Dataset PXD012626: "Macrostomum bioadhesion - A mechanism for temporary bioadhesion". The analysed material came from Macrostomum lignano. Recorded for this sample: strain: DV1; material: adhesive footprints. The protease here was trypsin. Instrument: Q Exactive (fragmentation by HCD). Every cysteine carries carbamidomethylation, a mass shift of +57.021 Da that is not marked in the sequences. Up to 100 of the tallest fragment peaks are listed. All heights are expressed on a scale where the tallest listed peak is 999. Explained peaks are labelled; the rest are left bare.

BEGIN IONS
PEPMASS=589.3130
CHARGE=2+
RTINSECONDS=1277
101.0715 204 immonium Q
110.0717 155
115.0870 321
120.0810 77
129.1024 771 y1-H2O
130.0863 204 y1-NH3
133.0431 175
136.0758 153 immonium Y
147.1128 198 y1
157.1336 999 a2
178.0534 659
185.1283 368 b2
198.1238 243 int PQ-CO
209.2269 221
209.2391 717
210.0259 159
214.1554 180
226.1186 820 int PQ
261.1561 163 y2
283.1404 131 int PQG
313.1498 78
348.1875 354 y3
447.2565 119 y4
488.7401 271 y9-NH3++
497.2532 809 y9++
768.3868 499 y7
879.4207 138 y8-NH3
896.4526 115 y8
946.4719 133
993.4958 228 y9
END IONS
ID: IAPQGTYVSNK
P(correct): 99%
Modified residues: none | Molecular formula: C52H84N14O17 | Calculated monoisotopic mass: 1176.6139 Da | Precursor error: -2.1 ppm | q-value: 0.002